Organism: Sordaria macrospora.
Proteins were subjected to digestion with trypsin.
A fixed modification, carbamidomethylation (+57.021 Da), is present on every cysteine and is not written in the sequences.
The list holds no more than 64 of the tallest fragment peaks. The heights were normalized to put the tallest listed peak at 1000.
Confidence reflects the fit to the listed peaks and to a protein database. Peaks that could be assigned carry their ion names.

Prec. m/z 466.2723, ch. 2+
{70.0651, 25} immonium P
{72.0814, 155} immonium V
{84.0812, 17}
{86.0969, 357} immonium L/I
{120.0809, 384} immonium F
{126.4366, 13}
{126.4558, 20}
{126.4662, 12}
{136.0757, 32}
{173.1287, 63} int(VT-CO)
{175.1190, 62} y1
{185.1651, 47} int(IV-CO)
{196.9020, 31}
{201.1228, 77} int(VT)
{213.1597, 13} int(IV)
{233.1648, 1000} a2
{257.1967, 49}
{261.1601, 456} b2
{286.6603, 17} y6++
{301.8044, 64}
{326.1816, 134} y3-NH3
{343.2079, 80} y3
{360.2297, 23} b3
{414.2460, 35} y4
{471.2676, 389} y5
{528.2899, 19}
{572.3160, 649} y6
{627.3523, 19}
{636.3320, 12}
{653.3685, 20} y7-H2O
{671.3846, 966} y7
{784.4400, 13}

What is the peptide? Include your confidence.
FIVTGAPAR, probability 0.99

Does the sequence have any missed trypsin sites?
Count: 0.

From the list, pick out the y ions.
y1, y3, y4, y5, y6 and y7.

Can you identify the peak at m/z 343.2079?
At m/z 343.2079: y3, corresponding to the last 3 residues (PAR), charge 1+.